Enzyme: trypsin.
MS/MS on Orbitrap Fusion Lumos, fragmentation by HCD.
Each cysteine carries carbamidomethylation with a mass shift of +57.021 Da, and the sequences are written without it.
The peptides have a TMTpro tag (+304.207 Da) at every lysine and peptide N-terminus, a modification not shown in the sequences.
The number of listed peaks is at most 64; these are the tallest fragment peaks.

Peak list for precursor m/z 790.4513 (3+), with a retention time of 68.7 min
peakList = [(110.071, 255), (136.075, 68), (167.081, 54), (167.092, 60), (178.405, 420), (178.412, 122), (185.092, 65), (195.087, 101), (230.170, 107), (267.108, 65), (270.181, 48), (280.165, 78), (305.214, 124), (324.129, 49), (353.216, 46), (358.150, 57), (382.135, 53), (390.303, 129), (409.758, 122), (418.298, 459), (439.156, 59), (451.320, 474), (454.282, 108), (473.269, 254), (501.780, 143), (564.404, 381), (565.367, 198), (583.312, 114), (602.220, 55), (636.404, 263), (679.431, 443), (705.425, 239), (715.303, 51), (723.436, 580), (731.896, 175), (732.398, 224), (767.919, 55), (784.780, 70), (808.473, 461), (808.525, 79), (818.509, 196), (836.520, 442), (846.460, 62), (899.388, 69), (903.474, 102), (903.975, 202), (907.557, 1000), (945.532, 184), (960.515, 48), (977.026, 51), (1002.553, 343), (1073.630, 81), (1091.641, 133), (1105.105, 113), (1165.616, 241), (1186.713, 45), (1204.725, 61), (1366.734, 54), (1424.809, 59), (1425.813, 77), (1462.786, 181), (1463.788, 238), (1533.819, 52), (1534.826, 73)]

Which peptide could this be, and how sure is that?
IFASIAPSIYGHEDIK (99%)

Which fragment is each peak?
451.320 y1; 564.404 y2; 679.431 y3; 808.473 y4; 945.532 y5; 473.269 y5++; 1002.553 y6; 501.780 y6++; 1165.616 y7; 583.312 y7++; 1462.786 y10; 731.896 y10++; 1533.819 y11; 418.298 b1; 565.367 b2; 636.404 b3; 723.436 b4; 836.520 b5; 907.557 b6; 1091.641 b8; 1204.725 b9; 1424.809 b11; 903.474 b14++; 705.425 b4-H2O; 818.509 b5-H2O; 1073.630 b8-H2O; 1186.713 b9-H2O; 390.303 a1; 808.525 a5; 784.780 precursor-NH3+++; 167.081 internal PS-H2O; 167.092 internal GH-CO; 185.092 internal PS; 195.087 internal GH; 267.108 internal HE; 324.129 internal GHE; 358.150 internal YGH; 382.135 internal HED; 439.156 internal GHED; 110.071 imm(H); 136.075 imm(Y); 305.214 whole tag; 732.398 y10++ isotope; 903.975 b14++ isotope; 1425.813 b11 isotope; 1463.788 y10 isotope; 1534.826 y11 isotope

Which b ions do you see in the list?
b1, b2, b3, b4, b5, b6, b8, b9, b11 and b14.

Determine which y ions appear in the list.
y1, y2, y3, y4, y5, y6, y7, y10 and y11.

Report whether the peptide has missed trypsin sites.
Missed cleavages: none.

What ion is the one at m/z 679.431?
m/z 679.431 = y3; the last 3 residues (DIK), charge 1+.